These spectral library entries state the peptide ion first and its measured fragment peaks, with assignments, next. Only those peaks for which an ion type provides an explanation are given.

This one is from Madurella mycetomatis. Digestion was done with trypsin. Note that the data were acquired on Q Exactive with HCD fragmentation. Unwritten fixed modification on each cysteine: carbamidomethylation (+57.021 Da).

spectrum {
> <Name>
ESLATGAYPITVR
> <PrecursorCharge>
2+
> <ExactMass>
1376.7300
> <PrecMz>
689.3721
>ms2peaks
158.092 | 10.9% "y1-NH3"
175.119 | 23.5% "y1"
189.087 | 25.5% "a2"
199.071 | 37.8% "b2-H2O"
212.103 | 21.7% "ATG-H2O internal"
217.082 | 100.0% "b2"
230.113 | 15.3% "ATG internal"
292.129 | 10.3% "GAY internal"
296.197 | 27.8% "ITV-H2O internal"
312.156 | 69.4% "b3-H2O"
314.207 | 27.7% "ITV internal"
330.166 | 95.1% "b3"
568.343 | 16.2% "y5-NH3"
585.372 | 55.4% "y5"
748.435 | 23.0% "y6"
819.476 | 14.7% "y7"
876.487 | 54.9% "y8"
977.546 | 67.9% "y9"
1048.570 | 25.6% "y10"
}
Confidence in the match: high

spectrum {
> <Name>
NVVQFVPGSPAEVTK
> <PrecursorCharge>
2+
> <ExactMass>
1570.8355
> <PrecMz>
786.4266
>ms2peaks
141.102 | 9.2% "PA-CO internal"
147.112 | 4.0% "y1"
155.081 | 8.5% "PG internal"
169.097 | 13.0% "PA internal"
173.128 | 5.0% "VT-CO internal"
185.091 | 9.7% "SP internal"
186.124 | 67.9% "a2"
197.129 | 4.7% "VP internal"
201.123 | 9.8% "VT internal"
214.118 | 69.2% "b2"
224.102 | 5.6% "PGS-H2O internal"
228.134 | 44.9% "VQ internal"
242.113 | 10.4% "PGS internal"
248.138 | 5.8% "QF-CO internal"
248.160 | 7.0% "y2"
276.134 | 10.4% "QF internal"
295.178 | 5.0% "b3-H2O"
298.140 | 21.5% "PAE internal"
313.187 | 27.8% "b3"
347.230 | 6.6% "y3"
375.202 | 24.6% "VQF internal"
397.209 | 14.0% "PAEV internal"
410.205 | 12.0% "PGSPA internal"
484.252 | 7.3% "y10-NH3++"
571.291 | 8.3% "b5-NH3"
588.312 | 12.7% "b5"
731.395 | 11.5% "y7"
867.461 | 6.4% "y9-H2O"
885.466 | 100.0% "y9"
984.534 | 20.6% "y10"
1241.656 | 7.2% "y12-H2O"
}
Confidence in the match: high

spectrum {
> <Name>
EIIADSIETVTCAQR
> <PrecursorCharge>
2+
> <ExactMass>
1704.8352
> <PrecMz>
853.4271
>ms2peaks
157.134 | 6.3% "IA-CO internal"
159.076 | 5.9% "AD-CO internal"
175.119 | 33.5% "y1"
185.129 | 11.9% "IA internal"
187.071 | 6.5% "AD internal"
199.180 | 8.4% "II-CO internal"
215.139 | 100.0% "a2"
227.174 | 6.5% "II internal"
243.134 | 61.4% "b2"
300.155 | 13.3% "IAD internal"
338.208 | 13.9% "b3-H2O"
356.219 | 16.3% "b3"
534.238 | 8.9% "y4"
542.274 | 9.8% "b5"
635.295 | 31.2% "y5"
734.353 | 16.8% "y6"
835.411 | 46.3% "y7"
946.443 | 16.3% "y8-H2O"
964.447 | 56.5% "y8"
1077.542 | 39.6% "y9"
1164.581 | 43.0% "y10"
1279.608 | 50.2% "y11"
1350.638 | 48.8% "y12"
1463.729 | 16.5% "y13"
}
Confidence in the match: high

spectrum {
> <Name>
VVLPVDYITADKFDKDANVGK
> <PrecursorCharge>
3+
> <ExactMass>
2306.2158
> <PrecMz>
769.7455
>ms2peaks
147.113 | 5.9% "y1"
169.134 | 53.8% "PV-CO internal"
171.149 | 100.0% "a2"
183.149 | 10.3% "LP-CO internal"
186.087 | 7.6% "AN internal"
186.123 | 9.1% "y2-H2O"
197.128 | 23.1% "PV internal"
199.144 | 82.1% "b2"
204.135 | 24.0% "y2"
211.144 | 10.7% "LP internal"
244.129 | 34.4% "DK internal"
251.103 | 15.5% "DY-CO internal"
279.097 | 20.3% "DY internal"
303.202 | 10.5% "y3"
312.155 | 78.7% "PVD internal"
378.166 | 7.3% "VDY internal"
392.182 | 8.8% "DYI internal"
416.217 | 5.5% "TADK internal"
417.245 | 7.7% "y4"
425.237 | 6.3% "LPVD internal"
475.218 | 46.5% "PVDY internal"
488.284 | 17.7% "y5"
588.300 | 15.2% "PVDYI internal"
603.310 | 11.8% "y6"
704.858 | 11.8% "y13++"
731.408 | 15.5% "y7"
846.422 | 17.6% "y8"
900.439 | 11.1% "y16++"
949.976 | 7.6% "y17++"
975.493 | 5.0% "y9-H2O"
993.493 | 24.5% "y9"
998.503 | 7.6% "y18++"
999.003 | 12.3% "y18++ isotope"
1121.608 | 14.3% "y10"
1219.603 | 5.6% "y11-NH3"
1236.620 | 11.8% "y11"
1307.650 | 10.6% "y12"
1408.705 | 27.8% "y13"
}
Confidence in the match: high

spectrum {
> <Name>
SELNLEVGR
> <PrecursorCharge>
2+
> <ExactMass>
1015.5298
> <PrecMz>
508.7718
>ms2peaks
157.109 | 4.2% "y1-H2O"
158.093 | 17.3% "y1-NH3"
175.119 | 50.3% "y1"
189.087 | 93.1% "a2"
201.124 | 13.6% "EV-CO internal"
211.108 | 33.6% "EV-H2O internal"
215.114 | 17.1% "y2-NH3"
217.082 | 100.0% "b2"
225.123 | 4.9% "EL-H2O internal"
229.118 | 5.0% "EV internal"
232.140 | 24.0% "y2"
243.134 | 12.7% "EL internal"
312.155 | 8.0% "b3-H2O"
314.181 | 10.9% "y3-NH3"
330.166 | 8.4% "b3"
331.209 | 68.1% "y3"
339.167 | 7.7% "ELN-H2O internal"
357.178 | 14.5% "ELN internal"
442.241 | 11.4% "y4-H2O"
460.251 | 56.8% "y4"
470.262 | 6.2% "ELNL internal"
573.337 | 63.2% "y5"
670.350 | 34.0% "y6-NH3"
687.378 | 94.7% "y6"
783.438 | 9.0% "y7-NH3"
800.462 | 89.6% "y7"
}
Confidence in the match: high

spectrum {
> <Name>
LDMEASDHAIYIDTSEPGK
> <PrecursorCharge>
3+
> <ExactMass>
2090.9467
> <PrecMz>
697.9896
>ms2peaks
147.113 | 16.0% "y1"
155.081 | 3.8% "PG internal"
186.123 | 9.7% "y2-H2O"
187.107 | 5.1% "y2-NH3"
201.123 | 25.5% "a2"
204.134 | 25.9% "y2"
209.102 | 6.7% "HA internal"
219.080 | 7.5% "DM-CO internal"
229.118 | 27.5% "b2"
233.094 | 6.3% "ME-CO internal"
247.074 | 4.6% "DM internal"
253.093 | 3.4% "DH internal"
261.089 | 5.8% "ME internal"
283.176 | 9.4% "y3-H2O"
301.187 | 100.0% "y3"
324.128 | 5.2% "DHA internal"
340.126 | 6.5% "SDH internal"
376.116 | 3.7% "DME internal"
392.180 | 3.9% "YID internal"
411.161 | 12.5% "ASDH internal"
412.218 | 11.7% "y4-H2O"
430.230 | 4.7% "y4"
517.263 | 3.5% "y5"
618.305 | 11.4% "y6"
733.341 | 15.6% "y7"
970.395 | 14.6% "b9"
1009.479 | 8.8% "y9"
1083.474 | 6.1% "b10"
1122.571 | 5.4% "y10"
1193.595 | 4.2% "y11"
1246.545 | 4.0% "b11"
}
Confidence in the match: high